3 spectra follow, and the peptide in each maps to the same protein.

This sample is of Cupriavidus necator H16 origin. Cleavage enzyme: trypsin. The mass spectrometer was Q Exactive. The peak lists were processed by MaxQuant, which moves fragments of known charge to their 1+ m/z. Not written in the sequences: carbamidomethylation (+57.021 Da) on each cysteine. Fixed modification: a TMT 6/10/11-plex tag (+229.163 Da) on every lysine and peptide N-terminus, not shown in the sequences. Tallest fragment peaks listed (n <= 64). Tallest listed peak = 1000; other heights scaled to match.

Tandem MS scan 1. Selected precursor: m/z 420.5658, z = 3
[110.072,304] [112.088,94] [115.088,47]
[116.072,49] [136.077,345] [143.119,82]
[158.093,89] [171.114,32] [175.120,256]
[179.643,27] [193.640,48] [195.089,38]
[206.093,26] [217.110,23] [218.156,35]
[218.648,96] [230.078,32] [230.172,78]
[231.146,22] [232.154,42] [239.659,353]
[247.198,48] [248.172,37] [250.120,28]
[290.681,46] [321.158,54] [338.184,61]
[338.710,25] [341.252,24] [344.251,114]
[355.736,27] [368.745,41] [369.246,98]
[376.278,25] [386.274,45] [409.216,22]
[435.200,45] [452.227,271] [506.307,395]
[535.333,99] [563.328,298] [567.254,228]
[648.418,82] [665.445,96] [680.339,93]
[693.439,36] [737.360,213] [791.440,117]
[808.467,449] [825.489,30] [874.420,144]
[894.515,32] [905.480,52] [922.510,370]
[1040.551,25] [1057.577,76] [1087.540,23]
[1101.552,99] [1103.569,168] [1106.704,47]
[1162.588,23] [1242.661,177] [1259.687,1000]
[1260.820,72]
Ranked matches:
- RHGLDNYR (near certain, 99%)
Explained peaks:
precursor: 1259.687
b5: 808.467
b2-NH3: 506.307
b6: 922.510
imm(Y): 136.077
imm(H): 110.072
b3-NH3: 563.328
y3: 452.227
y1: 175.120
y4: 567.254
y6: 737.360
y7: 874.420
b5-NH3: 791.440
a4: 665.445
imm(R-NH3): 112.088
y5: 680.339
y1-NH3: 158.093
GL-CO internal: 143.119
cleaved tag: 230.172
y2: 338.184
y2-NH3: 321.158
b6-NH3: 905.480
b1++: 193.640
b3++: 290.681
y3-NH3: 435.200
b1: 386.274
HG internal: 195.089
b4: 693.439
a6: 894.515
DN internal: 230.078
GL internal: 171.114
b4-NH3++: 338.710

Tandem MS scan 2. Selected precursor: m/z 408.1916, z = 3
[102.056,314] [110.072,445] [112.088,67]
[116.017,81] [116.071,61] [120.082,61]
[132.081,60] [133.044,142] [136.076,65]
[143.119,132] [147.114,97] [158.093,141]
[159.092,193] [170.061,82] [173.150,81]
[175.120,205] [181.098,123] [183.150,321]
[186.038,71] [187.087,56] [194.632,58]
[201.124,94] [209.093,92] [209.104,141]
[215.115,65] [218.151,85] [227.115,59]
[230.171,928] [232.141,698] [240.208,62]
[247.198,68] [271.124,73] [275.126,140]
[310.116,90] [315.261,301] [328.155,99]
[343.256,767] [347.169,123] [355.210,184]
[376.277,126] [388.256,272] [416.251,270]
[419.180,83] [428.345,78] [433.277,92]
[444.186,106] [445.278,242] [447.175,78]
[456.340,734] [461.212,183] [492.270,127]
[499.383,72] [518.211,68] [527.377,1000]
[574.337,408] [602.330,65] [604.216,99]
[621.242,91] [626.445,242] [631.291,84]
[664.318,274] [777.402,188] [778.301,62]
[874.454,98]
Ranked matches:
- WWCNDGR (near certain, 99%)
Explained peaks:
cleaved tag: 230.171
y2: 232.141
a2: 574.337
a1: 388.256
b1: 416.251
y1: 175.120
imm(W): 159.092
y4: 461.212
imm(C(cam)): 133.044
y1-NH3: 158.093
y3: 347.169
y4-NH3: 444.186
y5-NH3: 604.216
y5: 621.242
imm(R-NH3): 112.088
b2: 602.330
y2-NH3: 215.115

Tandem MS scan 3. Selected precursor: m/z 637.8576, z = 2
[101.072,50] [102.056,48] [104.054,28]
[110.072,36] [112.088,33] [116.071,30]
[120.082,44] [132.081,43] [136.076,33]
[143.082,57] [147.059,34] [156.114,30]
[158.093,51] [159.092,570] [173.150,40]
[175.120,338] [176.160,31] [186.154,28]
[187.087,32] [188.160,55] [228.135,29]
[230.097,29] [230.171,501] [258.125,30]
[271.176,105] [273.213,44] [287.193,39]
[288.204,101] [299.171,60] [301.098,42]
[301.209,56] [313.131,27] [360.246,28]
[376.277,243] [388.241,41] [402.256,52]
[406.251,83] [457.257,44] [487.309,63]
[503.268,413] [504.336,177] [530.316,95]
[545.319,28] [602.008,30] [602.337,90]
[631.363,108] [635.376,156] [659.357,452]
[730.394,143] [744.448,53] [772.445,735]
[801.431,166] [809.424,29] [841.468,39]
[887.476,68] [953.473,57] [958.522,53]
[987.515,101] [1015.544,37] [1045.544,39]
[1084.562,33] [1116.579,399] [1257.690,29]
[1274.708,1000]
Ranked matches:
- GTDVQAWIR (near certain, 99%)
Explained peaks:
precursor: 1274.708
y6: 772.445
imm(W): 159.092
cleaved tag: 230.171
b3: 503.268
y1: 175.120
b6: 801.431
b5: 730.394
y2-NH3: 271.176
y2: 288.204
b7: 987.515
b4: 602.337
y7: 887.476
VQA internal: 299.171
y1-NH3: 158.093
imm(Q): 101.072
y3-NH3: 457.257
b2: 388.241
b1: 287.193
imm(R-NH3): 112.088
y4: 545.319
a2: 360.246

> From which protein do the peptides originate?
Lysozyme C (LYZ, P00698, Gallus gallus).

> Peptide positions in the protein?
RHGLDNYR (32-39), WWCNDGR (80-86), GTDVQAWIR (135-143).

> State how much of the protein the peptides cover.
16% (24 of 147 residues).